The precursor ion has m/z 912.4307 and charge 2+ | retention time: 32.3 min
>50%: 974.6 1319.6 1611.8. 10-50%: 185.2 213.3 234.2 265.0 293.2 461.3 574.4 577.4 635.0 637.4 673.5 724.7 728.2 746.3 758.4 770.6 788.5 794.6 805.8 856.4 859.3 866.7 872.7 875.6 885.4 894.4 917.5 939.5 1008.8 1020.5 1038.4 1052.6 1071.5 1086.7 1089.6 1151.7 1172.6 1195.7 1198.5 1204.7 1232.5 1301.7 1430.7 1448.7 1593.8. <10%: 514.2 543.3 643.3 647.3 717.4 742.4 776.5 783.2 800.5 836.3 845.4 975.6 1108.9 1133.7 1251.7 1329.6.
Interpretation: VIYEN(+0.98)DDGEDVINLSK
Est. probability: 99%
Runners-up: none close
Modifications: deamidation on N5; Formula: C78H122N18O32; Calculated mass: 1822.8473 Da; Precursor mass error: -0.2 ppm; Intensity explained: 53%; Backbone bonds with an ion: 12 of 15; Observed mass: 1822.847 Da
Peak identities:
185.2  a2
213.3  b2
234.2  y2
461.3  y4
574.4  y5
673.5  y6
717.4  b6-H2O
770.6  y7-H2O
788.5  y7
917.5  y8
974.6  y9
975.6  y9 isotope
1089.6  y10
1204.7  y11
1232.5  b11-H2O
1301.7  y12-H2O
1319.6  y12
1430.7  y13-H2O
1448.7  y13
1611.8  y14

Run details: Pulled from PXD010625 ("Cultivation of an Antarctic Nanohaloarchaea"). Sample conditions: run type: fraction series; organism: Candidatus Nanohaloarchaeum antarcticus with Halorubrum lacusprofundi (enrichment co-culture); material: cells (whole cell protein extract); extract: SDS-PAGE gel slice, in-gel trypsin digest; fraction: gel slice 95-175 kDa. The digesting enzyme was trypsin. Instrument used: Orbitrap Fusion Lumos. Expect fragment mass errors of up to 0.5 m/z.